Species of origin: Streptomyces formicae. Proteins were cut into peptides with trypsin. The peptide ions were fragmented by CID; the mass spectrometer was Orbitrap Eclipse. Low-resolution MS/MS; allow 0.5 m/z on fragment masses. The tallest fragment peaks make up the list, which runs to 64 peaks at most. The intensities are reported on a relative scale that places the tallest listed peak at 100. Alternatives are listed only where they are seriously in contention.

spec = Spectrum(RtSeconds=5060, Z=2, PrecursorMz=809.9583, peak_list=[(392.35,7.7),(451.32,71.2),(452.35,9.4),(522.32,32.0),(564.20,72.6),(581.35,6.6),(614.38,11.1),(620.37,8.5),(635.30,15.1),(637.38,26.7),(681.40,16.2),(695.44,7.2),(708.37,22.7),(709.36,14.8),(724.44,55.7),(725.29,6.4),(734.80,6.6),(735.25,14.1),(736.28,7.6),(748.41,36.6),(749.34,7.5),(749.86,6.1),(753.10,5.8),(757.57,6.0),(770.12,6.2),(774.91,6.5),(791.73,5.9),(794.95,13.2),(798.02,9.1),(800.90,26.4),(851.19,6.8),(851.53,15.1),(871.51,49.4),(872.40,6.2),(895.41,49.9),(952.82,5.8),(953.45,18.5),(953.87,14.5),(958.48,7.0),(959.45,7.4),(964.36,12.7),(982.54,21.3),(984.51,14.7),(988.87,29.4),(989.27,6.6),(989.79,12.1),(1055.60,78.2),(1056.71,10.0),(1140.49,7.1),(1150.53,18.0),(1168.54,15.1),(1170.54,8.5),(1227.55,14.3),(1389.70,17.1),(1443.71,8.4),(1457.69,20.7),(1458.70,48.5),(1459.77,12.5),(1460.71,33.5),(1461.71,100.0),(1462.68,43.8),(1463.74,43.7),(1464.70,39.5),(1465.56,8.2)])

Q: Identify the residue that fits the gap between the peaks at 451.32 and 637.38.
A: Measured gap 186.06 versus residue mass 186.08: a match to tryptophan (W).

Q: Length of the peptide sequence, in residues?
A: 9 amino acid residues.

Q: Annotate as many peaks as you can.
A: 1055.60 is y6 | 564.20 is b3 | 451.32 is y1 | 724.44 is y3 | 895.41 is b6 | 871.51 is y4 | 748.41 is b5 | 637.38 is y2 | 800.90 is precursor-H2O^2 | 982.54 is b7 | 1150.53 is b8-H2O | 1168.54 is b8 | 635.30 is b4 | 984.51 is y5 | 1227.55 is y8 | 614.38 is y8^2 | 1056.71 is y6 iso1 | 452.35 is y1 iso1 | 1170.54 is y7 | 620.37 is y2-NH3 | 392.35 is b1 | 749.34 is b5 iso1 | 1140.49 is a8 | 725.29 is y3 iso1 | 872.40 is y4 iso1

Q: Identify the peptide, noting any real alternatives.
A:
  [TMTpro]-SGDALFSWK[TMTpro]	near certain

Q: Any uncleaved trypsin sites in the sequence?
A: No, none.

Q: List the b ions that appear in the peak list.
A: b1, b3, b4, b5, b6, b7 and b8.

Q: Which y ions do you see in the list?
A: y1, y2, y3, y4, y5, y6, y7 and y8.